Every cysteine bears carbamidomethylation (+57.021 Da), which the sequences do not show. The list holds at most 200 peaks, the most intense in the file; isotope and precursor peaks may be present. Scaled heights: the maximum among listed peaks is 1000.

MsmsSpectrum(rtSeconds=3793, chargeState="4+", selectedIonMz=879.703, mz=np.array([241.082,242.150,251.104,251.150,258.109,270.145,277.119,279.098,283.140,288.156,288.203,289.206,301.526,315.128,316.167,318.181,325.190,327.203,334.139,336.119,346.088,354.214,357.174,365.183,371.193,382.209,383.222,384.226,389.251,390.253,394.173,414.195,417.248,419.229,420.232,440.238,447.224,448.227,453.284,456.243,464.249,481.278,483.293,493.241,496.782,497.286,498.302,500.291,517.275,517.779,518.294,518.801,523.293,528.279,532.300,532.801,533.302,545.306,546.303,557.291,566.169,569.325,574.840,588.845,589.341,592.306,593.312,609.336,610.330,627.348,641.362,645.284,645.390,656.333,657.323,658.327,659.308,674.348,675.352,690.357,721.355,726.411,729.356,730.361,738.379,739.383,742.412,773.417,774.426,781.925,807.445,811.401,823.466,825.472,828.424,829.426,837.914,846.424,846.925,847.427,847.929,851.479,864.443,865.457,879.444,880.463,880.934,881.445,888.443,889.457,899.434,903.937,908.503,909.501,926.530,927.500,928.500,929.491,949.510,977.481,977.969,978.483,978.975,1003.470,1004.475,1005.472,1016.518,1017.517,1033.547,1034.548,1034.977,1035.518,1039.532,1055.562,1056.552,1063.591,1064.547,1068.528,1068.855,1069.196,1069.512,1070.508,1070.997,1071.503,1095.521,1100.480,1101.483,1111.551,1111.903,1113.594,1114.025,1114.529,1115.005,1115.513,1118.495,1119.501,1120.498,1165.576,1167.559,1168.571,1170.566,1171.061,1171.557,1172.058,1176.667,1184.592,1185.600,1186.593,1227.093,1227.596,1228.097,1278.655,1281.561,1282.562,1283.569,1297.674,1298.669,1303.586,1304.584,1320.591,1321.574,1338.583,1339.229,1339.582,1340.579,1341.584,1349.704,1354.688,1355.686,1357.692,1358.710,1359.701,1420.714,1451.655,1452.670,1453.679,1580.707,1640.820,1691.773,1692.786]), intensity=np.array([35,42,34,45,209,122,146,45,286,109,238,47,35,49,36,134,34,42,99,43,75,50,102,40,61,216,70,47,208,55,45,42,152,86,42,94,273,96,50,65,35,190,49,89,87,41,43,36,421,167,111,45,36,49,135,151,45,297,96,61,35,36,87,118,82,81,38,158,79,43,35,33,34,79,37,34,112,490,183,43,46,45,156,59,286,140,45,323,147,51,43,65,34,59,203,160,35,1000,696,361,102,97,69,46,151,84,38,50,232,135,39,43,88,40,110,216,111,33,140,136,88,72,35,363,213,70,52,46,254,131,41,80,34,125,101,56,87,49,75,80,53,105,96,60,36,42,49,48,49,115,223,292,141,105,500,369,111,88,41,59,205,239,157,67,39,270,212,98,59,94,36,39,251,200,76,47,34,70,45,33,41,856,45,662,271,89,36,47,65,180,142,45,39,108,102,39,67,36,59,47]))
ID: IAKGEQVVTHLLSADFDPAFVEDPERFDITR
Reliability: 90%
Modifications: none; Molecular formula: C158H243N41O50; Calculated monoisotopic mass: 3514.7732 Da; Cleavages seen: 16 of 30; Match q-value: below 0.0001; Species: Streptomyces peucetius; Observed mass: 3514.783 Da; Order not fixed by the main ion series: I1-K3, G4-Q6, P18-D23, P24-E25, R26-D28, I29-R31
Assigned peaks:
mz,ion
315.128,GEQ internal
316.167,PAF internal
327.203,QVV internal
334.139,ADF internal
389.251,y3
390.253,y3+i
456.243,EQVV internal
481.278,b5-H2O
517.275,y8^2
517.779,y8^2+i
523.293,b10-H2O^2
532.300,b10^2
532.801,b10^2+i
533.302,b10^2+2i
588.845,b11^2
609.336,b6-H2O
610.330,b6-NH3
627.348,b6
645.390,b12^2
659.308,PAFVED internal
726.411,b7
773.417,b15-NH3^2
781.925,b15^2
807.445,y6
825.472,b8
828.424,b23^3
837.914,y14-NH3^2
846.424,y14^2
846.925,y14^2+i
847.427,y14^2+2i
847.929,y14^2+3i
903.937,y15^2
926.530,b9
977.481,y16^2
1016.518,y8-NH3
1017.517,y8-NH3+i
1033.547,y8
1034.548,y8+i
1034.977,y17^2
1063.591,b10
1068.528,y28^3
1068.855,y28^3+i
1069.196,y28^3+2i
1070.508,y18^2
1114.025,y19^2
1114.529,y19^2+i
1170.566,y20^2
1171.061,y20^2+i
1171.557,y20^2+2i
1172.058,y20^2+3i
1176.667,b11
1227.093,y21^2
1227.596,y21^2+i
1228.097,y21^2+2i
Probable second peptide in the scan: LGFEPGQVVQEIGYDDDVEQELR (3+, m/z 879.09): y2 288.203, b3 318.181, y3 417.248, b4 447.224, y4 545.306, y5 674.348, b7 729.356, y7 888.443, b9 927.500, y8 1003.470, y9 1118.495, b11 1184.592, y10 1281.561, b12 1297.674, y11 1338.583, y13 1580.707

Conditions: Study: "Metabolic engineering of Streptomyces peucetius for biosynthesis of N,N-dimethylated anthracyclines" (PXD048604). Organism(s): Streptomyces peucetius subsp. caesius. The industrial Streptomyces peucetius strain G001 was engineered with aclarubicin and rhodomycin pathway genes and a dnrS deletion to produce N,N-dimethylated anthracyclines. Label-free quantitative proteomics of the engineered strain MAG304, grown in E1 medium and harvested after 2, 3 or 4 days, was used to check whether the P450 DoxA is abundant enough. The digest was prepared with trypsin. Acquired on Q Exactive HF with HCD.